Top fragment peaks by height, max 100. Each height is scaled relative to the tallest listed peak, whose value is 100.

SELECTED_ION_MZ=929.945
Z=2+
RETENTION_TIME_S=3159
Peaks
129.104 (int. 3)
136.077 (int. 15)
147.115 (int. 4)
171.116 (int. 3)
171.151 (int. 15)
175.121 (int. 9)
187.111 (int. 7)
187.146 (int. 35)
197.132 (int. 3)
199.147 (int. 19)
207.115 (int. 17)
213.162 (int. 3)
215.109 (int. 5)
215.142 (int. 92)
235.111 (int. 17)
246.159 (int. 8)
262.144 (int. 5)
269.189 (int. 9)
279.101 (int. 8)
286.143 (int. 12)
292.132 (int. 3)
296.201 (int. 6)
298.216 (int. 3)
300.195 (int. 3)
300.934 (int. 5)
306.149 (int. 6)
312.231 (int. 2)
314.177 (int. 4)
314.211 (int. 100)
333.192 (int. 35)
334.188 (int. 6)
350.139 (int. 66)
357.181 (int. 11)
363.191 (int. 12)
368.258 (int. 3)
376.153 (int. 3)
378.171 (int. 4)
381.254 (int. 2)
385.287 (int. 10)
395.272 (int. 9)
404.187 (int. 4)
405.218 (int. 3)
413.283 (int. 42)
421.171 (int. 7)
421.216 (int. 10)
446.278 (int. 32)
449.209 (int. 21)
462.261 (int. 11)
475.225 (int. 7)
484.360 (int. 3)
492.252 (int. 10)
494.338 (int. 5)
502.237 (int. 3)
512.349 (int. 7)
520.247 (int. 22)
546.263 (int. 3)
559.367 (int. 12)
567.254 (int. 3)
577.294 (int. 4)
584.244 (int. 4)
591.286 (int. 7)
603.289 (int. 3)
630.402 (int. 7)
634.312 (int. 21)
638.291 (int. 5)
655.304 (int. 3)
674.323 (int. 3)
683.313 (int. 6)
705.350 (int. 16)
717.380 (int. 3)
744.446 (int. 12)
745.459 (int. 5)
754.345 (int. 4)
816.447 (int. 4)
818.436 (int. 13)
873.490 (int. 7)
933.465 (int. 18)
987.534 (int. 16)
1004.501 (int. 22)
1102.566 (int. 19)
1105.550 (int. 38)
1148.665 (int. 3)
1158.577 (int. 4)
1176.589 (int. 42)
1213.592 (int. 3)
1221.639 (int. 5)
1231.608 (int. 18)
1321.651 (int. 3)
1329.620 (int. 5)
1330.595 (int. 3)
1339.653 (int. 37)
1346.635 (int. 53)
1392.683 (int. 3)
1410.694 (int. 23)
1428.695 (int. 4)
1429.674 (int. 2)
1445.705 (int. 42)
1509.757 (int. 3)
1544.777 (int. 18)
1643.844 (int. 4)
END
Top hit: AYDVAYATADLAGDVTDK
ID confidence: 90%
Modified residues: none | Molecular formula: C81H123N19O31 | Matched intensity: 39% | Cleavages seen: 16 of 17 | Order not shown by the fragments: A1-Y2
Ions assigned:
129.104: y1-H2O
136.077: imm Y
147.115: y1
207.115: a2
235.111: b2
262.144: y2
286.143: internal DVA
306.149: internal AYA
350.139: b3
357.181: internal DLAG
363.191: y3
378.171: internal YDV
405.218: internal VAYA
421.216: a4
449.209: b4
462.261: y4
492.252: a5
502.237: b5-H2O
520.247: b5
577.294: y5
634.312: y6
683.313: b6
705.350: y7
754.345: b7
818.436: y8
933.465: y9
1004.501: y10
1105.550: y11
1158.577: y12-H2O
1176.589: y12
1321.651: y13-H2O
1339.653: y13
1392.683: y14-H2O
1410.694: y14
1509.757: y15
Looks chimeric with: TLVVVDEDNENAILSAR (2+), giving y1 175.121, b2 215.142, y2 246.159, b3 314.211, y3 333.192, b4 413.283, y4 446.278, b5 512.349, y5 559.367, y6 630.402, y7 744.446, y8 873.490, y9 987.534, y10 1102.566, y11 1231.608, y12 1346.635, y13 1445.705, y14 1544.777, y15 1643.844

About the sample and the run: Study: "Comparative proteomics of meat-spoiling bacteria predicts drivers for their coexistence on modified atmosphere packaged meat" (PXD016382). Proteolysis was carried out with trypsin. Instrument and fragmentation method: Q Exactive HF-X, HCD.